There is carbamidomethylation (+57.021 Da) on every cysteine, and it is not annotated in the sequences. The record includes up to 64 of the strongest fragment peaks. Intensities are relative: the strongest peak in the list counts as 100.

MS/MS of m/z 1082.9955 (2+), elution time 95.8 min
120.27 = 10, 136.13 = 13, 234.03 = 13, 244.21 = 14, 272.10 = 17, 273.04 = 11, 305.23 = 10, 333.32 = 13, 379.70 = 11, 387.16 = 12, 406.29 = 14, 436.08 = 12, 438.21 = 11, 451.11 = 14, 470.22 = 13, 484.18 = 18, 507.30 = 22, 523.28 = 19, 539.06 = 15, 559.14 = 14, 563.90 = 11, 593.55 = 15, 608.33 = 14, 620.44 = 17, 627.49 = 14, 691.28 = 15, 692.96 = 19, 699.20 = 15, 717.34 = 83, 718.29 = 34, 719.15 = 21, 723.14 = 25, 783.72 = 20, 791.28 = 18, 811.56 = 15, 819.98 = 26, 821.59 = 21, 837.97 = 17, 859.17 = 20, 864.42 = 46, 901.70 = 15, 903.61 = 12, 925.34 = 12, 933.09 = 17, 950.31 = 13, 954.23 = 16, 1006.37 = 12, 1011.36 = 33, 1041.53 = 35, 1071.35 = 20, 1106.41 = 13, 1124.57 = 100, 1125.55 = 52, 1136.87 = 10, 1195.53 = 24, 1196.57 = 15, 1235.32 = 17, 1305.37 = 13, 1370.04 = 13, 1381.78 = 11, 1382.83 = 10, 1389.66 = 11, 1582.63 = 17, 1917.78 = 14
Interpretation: YSNAFSNDAAPYFPLTGDSK (99%)
Modifications: none; Theoretical neutral mass: 2163.9749 Da; Precursor error: +0.7 ppm; Protein's organism: Danio rerio; Order not shown by the fragments: Y1-A4, S6-N7, D8-A9, P11-Y12, G17-D18, S19-K20
Peaks accounted for: Imm-F 120.27, y2 234.03, y4 406.29, b4 436.08, y5 507.30, y6 620.44, y13(2+) 691.28, y7 717.34, y7 13C 718.29, y8 864.42, b10 1041.53, y10 1124.57, y10 13C 1125.55, y11 1195.53, y11 13C 1196.57, y13 1381.78, y13 13C 1382.83, y15 1582.63

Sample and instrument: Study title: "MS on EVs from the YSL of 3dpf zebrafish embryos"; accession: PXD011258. The sample was obtained from Danio rerio. Sample conditions: material: extracellular vesicles. The proteins were cleaved with trypsin. Spectra were acquired by HCD fragmentation; the instrument was LTQ Orbitrap. The fragment scans are low resolution (about ±0.5 m/z).